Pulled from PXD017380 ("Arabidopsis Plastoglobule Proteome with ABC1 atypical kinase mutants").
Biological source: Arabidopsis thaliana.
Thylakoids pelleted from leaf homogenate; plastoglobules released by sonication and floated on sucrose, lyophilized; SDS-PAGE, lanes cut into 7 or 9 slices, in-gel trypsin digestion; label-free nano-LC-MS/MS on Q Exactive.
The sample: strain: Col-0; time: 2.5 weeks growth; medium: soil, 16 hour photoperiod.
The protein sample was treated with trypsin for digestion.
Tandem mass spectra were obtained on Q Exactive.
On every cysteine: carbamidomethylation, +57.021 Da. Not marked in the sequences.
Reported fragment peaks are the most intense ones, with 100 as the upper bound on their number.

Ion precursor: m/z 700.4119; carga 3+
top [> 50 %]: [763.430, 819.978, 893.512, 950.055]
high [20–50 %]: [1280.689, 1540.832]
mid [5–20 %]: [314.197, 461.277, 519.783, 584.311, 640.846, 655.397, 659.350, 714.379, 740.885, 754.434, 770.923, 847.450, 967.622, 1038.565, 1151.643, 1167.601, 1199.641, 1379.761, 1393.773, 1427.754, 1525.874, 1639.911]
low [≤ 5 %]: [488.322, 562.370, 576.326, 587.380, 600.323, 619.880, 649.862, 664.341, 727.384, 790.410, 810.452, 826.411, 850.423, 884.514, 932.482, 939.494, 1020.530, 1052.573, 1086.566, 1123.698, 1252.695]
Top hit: SLLFIESADRPGLLVELVK
Certainty: 0.99
Other candidates: none
Modified residues: none
Calculated monoisotopic mass: 2098.2038 Da
Bond coverage: 9 of 18
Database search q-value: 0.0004
Order not shown by the fragments: S1-L2, E6-S7, P11-L14, V15-K19
Fragment assignments: {"b4": 461.277, "y10²⁺": 562.370, "y5": 587.380, "y11²⁺": 619.880, "y12²⁺": 655.397, "y14-H2O²⁺": 754.434, "y14²⁺": 763.430, "y15²⁺": 819.978, "y16-H2O²⁺": 884.514, "y16²⁺": 893.512, "y17²⁺": 950.055, "y9": 967.622, "y14": 1525.874}